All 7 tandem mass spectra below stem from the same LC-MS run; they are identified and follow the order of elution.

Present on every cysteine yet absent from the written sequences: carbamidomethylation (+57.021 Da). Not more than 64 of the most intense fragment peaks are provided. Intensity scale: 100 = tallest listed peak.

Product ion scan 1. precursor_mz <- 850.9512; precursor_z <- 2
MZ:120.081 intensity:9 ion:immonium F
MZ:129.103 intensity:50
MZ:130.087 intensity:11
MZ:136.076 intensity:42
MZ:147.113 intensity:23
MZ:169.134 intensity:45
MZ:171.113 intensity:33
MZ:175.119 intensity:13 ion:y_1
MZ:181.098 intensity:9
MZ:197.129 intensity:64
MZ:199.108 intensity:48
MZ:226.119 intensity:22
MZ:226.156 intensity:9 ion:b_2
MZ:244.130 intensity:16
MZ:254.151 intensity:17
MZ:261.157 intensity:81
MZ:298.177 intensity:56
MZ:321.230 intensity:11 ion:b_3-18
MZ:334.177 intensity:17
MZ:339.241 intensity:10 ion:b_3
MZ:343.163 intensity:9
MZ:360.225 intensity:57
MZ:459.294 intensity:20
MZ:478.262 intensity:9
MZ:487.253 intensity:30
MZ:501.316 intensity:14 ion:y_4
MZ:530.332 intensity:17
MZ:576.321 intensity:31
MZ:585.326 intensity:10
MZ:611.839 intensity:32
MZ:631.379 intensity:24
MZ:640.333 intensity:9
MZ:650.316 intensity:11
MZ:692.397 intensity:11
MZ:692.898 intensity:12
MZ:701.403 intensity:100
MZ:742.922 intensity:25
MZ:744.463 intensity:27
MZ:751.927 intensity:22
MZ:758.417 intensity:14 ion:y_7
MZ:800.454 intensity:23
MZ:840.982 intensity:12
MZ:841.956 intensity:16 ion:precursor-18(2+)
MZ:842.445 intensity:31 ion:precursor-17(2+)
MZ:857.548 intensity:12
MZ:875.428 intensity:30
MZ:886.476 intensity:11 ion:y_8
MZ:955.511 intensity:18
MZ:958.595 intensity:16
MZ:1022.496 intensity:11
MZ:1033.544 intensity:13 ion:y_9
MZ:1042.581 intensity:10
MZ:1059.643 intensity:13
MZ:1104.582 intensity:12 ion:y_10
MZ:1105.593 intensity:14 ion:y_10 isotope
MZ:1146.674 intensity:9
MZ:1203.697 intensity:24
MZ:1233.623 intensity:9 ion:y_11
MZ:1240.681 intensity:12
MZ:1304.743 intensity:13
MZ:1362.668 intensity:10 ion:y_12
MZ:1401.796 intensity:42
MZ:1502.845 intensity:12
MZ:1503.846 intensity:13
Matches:
- KPIEEAFQAADNVLR - 90%
Molecular formula: C75H121N21O24
Calculated monoisotopic mass: 1699.8893 Da
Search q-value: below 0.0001
Probable co-eluting peptide: VPTPTGSTTILTAVVNK [z=2] - 147.113 -> y_1 | 197.129 -> b_2 | 261.157 -> y_2 | 298.177 -> b_3 | 360.225 -> y_3 | 459.294 -> y_4 | 530.332 -> y_5 | 631.379 -> y_6 | 640.333 -> b_7 | 744.463 -> y_7 | 857.548 -> y_8 | 955.511 -> b_10 | 958.595 -> y_9 | 1059.643 -> y_10 | 1146.674 -> y_11 | 1203.697 -> y_12 | 1240.681 -> b_13 | 1304.743 -> y_13 | 1401.796 -> y_14 | 1502.845 -> y_15

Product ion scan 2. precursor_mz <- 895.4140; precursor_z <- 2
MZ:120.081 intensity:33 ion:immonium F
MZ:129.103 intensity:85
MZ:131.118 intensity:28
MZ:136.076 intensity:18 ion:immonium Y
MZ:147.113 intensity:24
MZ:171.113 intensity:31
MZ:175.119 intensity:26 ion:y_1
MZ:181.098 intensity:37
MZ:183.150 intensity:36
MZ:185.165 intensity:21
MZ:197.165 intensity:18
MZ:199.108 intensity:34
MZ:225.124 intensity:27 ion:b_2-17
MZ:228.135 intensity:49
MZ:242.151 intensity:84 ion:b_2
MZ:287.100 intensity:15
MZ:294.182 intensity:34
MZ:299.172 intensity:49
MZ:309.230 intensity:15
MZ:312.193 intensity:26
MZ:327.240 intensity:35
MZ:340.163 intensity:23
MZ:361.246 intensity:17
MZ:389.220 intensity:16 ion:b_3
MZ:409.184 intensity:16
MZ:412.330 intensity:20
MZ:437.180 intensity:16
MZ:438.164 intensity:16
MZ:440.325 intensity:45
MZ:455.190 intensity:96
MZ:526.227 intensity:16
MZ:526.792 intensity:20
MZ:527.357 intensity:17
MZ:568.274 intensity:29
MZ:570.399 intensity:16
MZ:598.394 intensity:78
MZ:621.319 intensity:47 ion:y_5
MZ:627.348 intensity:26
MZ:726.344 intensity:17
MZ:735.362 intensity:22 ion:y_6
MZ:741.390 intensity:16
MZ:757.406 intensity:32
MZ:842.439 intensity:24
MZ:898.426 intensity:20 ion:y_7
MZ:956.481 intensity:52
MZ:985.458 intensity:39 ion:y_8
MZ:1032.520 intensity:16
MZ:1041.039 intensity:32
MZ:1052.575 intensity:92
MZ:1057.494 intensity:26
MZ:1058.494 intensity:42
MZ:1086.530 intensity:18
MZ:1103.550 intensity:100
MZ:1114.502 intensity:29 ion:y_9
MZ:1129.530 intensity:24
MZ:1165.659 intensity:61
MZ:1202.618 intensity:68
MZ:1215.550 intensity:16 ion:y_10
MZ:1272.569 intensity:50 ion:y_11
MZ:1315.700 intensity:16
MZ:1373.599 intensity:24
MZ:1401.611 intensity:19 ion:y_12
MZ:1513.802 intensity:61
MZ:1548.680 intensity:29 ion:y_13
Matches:
- IQFEGTESYNPMAFR - 99%
Molecular formula: C80H116N20O25S
Calculated monoisotopic mass: 1788.8141 Da
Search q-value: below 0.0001

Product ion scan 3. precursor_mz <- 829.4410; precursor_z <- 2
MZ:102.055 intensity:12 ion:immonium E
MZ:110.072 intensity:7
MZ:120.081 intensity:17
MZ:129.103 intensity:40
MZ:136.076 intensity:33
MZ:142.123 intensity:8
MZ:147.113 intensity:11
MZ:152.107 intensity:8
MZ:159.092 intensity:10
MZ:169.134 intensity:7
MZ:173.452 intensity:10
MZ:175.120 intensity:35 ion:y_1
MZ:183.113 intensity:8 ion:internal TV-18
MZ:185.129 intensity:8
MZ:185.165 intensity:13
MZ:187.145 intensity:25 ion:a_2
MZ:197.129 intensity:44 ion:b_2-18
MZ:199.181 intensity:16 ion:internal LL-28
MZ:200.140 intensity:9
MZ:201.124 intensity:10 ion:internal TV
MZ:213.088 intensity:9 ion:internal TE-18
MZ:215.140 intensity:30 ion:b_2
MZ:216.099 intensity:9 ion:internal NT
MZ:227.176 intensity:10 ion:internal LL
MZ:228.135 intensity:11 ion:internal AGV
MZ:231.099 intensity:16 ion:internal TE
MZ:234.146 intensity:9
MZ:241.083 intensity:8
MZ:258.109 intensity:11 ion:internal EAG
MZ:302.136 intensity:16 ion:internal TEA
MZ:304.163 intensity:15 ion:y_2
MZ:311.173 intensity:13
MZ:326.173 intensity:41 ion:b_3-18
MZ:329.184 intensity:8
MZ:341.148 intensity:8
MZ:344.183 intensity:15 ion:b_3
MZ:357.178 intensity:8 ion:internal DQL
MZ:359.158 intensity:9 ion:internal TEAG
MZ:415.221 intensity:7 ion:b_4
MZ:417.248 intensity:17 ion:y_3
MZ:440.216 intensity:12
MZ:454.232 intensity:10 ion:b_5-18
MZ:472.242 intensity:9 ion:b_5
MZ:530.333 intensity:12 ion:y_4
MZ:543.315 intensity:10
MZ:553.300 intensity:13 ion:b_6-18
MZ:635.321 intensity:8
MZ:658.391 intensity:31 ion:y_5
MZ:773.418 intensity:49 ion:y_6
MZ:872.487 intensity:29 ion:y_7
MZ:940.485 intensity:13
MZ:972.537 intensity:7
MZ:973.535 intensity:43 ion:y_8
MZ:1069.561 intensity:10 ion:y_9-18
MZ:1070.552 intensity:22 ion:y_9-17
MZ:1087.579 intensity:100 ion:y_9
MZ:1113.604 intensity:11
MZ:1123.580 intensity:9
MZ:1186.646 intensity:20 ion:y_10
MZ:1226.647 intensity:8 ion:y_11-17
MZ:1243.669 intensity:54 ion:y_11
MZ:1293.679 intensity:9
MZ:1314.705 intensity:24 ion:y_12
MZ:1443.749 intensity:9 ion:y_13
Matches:
- LTEAGVNTVDQLLER - 99%
Molecular formula: C70H120N20O26
Calculated monoisotopic mass: 1656.8683 Da
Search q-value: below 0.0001

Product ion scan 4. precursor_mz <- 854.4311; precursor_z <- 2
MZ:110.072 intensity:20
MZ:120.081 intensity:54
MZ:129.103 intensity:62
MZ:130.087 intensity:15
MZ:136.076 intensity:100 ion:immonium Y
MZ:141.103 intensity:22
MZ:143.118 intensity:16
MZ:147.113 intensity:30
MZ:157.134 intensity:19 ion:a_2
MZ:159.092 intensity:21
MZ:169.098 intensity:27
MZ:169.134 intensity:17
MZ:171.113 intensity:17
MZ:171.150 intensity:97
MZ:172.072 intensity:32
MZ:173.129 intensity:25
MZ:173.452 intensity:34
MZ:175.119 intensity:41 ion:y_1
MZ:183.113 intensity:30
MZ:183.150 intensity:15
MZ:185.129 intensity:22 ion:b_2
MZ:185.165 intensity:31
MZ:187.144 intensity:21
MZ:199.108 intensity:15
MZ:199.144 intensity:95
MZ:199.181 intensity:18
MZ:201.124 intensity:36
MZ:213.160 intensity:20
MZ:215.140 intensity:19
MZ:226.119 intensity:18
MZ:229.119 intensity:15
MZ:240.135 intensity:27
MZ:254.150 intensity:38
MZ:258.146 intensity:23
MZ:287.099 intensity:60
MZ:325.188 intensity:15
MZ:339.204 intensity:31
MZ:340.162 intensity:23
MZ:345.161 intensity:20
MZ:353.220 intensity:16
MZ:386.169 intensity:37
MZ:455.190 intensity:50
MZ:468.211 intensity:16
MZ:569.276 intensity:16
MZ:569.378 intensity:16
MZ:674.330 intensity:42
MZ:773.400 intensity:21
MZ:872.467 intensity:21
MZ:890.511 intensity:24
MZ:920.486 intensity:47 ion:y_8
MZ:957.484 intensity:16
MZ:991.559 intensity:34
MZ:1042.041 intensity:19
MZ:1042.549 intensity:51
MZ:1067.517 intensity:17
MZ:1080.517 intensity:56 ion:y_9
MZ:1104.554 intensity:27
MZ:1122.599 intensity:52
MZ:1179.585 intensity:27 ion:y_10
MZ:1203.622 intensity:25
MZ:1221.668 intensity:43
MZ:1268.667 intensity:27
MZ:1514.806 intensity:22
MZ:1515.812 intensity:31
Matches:
- ALACLVCPISDYGLR - 90%
Molecular formula: C74H122N20O22S2
Calculated monoisotopic mass: 1706.8484 Da
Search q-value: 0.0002

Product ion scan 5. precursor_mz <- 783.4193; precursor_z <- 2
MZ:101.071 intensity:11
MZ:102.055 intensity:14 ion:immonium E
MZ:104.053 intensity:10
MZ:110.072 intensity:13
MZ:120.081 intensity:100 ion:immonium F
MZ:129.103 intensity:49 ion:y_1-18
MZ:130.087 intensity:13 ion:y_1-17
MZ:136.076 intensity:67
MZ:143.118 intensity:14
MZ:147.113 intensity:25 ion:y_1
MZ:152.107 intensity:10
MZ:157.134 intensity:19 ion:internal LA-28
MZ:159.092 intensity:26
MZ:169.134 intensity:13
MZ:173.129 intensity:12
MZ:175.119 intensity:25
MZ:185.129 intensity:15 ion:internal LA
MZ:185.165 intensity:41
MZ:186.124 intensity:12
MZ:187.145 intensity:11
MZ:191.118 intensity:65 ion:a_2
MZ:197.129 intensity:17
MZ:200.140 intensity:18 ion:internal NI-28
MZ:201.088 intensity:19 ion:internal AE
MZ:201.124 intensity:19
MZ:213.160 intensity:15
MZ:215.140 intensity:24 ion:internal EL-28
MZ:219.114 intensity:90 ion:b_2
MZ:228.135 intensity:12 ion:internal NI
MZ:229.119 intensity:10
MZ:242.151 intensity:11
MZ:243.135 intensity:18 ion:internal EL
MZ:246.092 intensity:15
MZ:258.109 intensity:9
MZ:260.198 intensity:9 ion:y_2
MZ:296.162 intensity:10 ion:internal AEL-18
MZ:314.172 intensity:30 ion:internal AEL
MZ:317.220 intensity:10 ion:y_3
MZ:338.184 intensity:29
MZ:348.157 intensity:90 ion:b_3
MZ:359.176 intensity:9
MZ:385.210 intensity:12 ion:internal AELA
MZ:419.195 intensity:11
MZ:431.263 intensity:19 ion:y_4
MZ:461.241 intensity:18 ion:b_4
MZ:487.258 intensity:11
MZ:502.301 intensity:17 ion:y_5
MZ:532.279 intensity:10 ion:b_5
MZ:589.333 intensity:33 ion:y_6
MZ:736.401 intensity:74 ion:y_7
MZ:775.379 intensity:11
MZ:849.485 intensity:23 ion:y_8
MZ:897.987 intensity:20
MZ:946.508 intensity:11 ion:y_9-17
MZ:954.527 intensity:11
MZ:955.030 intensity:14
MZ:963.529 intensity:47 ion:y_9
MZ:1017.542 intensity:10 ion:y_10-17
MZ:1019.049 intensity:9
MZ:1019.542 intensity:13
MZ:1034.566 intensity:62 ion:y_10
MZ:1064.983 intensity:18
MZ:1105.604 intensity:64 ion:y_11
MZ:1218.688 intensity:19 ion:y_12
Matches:
- FAELAANIFSANGIK - 99%
Molecular formula: C72H112N18O21
Calculated monoisotopic mass: 1564.8249 Da
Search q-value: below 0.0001

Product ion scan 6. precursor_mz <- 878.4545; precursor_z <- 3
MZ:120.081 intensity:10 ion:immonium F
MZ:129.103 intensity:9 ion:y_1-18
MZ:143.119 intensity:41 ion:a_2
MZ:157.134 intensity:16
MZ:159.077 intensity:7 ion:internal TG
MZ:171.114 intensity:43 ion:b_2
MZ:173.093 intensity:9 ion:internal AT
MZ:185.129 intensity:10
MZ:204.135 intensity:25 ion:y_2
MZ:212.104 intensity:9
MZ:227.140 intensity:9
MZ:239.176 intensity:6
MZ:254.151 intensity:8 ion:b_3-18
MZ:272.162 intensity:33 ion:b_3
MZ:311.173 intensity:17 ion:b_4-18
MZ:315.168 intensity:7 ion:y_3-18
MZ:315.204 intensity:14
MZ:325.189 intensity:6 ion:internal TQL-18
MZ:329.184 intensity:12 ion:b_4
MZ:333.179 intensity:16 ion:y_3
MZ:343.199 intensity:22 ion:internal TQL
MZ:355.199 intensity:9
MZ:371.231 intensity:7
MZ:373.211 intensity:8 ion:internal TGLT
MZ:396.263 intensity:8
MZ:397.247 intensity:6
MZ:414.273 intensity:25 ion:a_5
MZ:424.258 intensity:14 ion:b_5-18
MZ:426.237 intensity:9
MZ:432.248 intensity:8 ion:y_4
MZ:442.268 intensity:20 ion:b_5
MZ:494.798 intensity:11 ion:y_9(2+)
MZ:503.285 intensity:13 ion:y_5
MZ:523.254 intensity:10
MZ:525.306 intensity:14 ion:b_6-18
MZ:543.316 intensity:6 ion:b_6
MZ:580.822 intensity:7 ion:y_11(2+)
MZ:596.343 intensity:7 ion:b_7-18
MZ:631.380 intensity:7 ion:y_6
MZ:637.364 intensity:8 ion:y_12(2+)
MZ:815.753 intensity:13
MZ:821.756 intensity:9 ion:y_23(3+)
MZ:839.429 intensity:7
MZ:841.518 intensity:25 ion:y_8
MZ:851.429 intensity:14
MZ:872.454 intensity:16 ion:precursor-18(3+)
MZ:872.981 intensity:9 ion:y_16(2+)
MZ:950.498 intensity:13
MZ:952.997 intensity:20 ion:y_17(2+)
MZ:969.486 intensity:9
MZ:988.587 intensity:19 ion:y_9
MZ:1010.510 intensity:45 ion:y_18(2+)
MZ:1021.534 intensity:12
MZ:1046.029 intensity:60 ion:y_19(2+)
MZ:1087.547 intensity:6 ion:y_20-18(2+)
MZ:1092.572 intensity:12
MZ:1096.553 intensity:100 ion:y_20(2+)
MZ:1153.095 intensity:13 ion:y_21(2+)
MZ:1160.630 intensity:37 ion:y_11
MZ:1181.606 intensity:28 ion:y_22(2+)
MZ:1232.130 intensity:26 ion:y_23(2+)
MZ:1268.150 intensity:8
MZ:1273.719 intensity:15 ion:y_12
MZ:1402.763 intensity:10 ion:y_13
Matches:
- VATGLTADCTQLEIGDFPLKAVEGK - 99%
Molecular formula: C115H189N29O39S
Calculated monoisotopic mass: 2632.3418 Da
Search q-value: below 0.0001
Probable co-eluting peptide: ALAETDATTIIGGGDSAAAVNTLGFGDK [z=3] - 185.129 -> b_2 | 523.254 -> y_5 | 851.429 -> y_8 | 950.498 -> y_9 | 1021.534 -> y_10 | 1092.572 -> y_11

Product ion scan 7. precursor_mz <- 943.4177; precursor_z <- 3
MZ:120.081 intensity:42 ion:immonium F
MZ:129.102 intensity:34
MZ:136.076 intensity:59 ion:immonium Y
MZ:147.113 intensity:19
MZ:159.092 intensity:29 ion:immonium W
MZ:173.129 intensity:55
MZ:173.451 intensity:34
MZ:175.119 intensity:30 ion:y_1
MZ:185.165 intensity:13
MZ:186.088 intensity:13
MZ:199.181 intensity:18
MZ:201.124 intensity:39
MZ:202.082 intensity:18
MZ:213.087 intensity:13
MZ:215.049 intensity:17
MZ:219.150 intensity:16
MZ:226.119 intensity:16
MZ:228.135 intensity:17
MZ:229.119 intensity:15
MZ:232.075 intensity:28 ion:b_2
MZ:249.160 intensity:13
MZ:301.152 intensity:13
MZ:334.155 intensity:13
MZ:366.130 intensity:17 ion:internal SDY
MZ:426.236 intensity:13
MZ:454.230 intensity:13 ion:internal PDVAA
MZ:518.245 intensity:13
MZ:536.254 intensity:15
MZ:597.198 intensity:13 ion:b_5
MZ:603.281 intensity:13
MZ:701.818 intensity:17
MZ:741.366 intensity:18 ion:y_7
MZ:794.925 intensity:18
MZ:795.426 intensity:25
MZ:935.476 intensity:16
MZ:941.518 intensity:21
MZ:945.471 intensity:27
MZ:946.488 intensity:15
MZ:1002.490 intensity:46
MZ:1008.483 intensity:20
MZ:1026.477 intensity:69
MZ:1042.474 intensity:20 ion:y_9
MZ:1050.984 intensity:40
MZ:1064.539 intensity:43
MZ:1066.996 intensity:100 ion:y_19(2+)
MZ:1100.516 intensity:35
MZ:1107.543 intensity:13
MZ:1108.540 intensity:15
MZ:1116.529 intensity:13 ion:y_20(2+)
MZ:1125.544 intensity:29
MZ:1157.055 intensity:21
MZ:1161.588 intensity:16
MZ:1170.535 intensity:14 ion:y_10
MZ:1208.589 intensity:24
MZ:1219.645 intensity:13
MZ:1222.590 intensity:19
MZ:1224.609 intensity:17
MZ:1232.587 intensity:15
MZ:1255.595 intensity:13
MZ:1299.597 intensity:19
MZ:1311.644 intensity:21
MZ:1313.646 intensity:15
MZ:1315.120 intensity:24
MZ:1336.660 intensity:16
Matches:
- ACSDYVPDVAAFAQYQWDGGESHVR - 90%
Molecular formula: C124H174N34O41S
Calculated monoisotopic mass: 2827.2296 Da
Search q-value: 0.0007

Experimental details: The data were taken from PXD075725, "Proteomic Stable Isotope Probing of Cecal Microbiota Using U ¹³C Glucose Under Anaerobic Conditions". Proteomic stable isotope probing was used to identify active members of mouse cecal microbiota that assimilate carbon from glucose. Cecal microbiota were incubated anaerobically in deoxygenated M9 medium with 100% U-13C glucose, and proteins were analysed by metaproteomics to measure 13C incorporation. Conditions of this sample: organism: mouse cecal microbiota; treatment: 100% U-13C glucose labelling; medium: deoxygenated M9 medium with 0.3 g/L sodium thioglycolate; setting: anaerobic incubation. The protease here was trypsin. Peptides were fragmented with HCD and the spectra were recorded on Orbitrap Fusion Lumos.